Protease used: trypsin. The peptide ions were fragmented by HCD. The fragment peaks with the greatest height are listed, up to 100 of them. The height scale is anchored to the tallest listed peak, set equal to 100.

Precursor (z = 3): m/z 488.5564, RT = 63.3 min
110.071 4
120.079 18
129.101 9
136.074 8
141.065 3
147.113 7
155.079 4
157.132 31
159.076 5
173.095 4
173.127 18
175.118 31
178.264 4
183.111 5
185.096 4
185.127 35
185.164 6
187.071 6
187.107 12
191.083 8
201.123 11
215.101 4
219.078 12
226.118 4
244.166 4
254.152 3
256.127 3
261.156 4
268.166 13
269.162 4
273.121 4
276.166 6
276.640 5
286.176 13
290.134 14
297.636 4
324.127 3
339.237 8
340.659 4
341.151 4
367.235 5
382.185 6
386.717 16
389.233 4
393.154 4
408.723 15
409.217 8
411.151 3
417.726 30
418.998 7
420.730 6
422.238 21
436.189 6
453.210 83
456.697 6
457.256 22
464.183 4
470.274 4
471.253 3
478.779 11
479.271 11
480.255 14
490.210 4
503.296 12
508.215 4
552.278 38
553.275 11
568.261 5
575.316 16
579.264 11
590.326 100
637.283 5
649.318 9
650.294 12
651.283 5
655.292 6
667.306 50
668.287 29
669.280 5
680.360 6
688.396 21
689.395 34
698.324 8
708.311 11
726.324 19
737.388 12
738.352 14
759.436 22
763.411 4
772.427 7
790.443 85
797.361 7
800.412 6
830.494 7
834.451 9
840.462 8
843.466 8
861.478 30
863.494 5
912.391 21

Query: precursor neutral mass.
Applying (m/z − 1.00728) × 3 yields 1462.647 Da.

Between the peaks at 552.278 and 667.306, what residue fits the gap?
Spacing 115.028 -> aspartate (D), residue mass 115.027.

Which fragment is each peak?
110.071 -> immonium H | 120.079 -> immonium F | 136.074 -> immonium Y | 175.118 -> y1 | 273.121 -> y2-NH3 | 276.640 -> y4^2+ | 382.185 -> b3 | 436.189 -> y3-NH3 | 453.210 -> y3 | 456.697 -> b9^2+ | 508.215 -> internal PHGES | 552.278 -> y4 | 568.261 -> b5 | 637.283 -> b6-H2O | 650.294 -> y12-NH3^2+ | 655.292 -> b6 | 667.306 -> y5 | 698.324 -> a7 | 708.311 -> b7-H2O | 726.324 -> b7 | 738.352 -> y6 | 797.361 -> b8 | 912.391 -> b9

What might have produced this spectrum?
{"FPHGESAADVYDR": 0.99}

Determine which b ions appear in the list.
b3, b5, b6, b7, b8 and b9.

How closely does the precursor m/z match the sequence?
Referenced to the computed m/z of 488.5565, the error is -0.2 ppm.

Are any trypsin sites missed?
No, none.

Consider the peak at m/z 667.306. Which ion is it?
The annotation at m/z 667.306 is y5, which stands for the last 5 residues (DVYDR), charge 1+.